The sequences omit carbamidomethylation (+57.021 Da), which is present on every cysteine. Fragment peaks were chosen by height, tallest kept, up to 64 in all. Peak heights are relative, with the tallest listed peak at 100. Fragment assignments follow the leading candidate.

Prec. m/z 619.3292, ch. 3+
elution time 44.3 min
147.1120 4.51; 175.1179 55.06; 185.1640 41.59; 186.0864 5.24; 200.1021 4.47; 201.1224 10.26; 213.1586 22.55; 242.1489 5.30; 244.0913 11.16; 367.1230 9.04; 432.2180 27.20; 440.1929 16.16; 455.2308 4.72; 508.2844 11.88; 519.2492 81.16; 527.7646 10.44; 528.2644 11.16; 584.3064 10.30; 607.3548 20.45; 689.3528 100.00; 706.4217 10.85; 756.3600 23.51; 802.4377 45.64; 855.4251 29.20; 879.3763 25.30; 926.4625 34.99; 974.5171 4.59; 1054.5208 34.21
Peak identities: {"175.1179": "y1", "200.1021": "internal-AQ", "242.1489": "internal-QL", "244.0913": "b2", "432.2180": "y4", "519.2492": "y5", "527.7646": "b9(2+)", "528.2644": "b9(2+) isotope", "584.3064": "b10(2+)", "689.3528": "y7", "756.3600": "b6", "802.4377": "y8", "855.4251": "b7", "926.4625": "b8", "1054.5208": "b9"}
Shortlist:
- DQLRDQVAQLAVSGAER, probability 99%
Mods: none; Elemental formula: C76H130N26O28; Matched intensity: 72%; Bonds covered: 9 of 16; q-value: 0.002

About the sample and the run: Protease for the digest: trypsin. Instrument used: Q Exactive.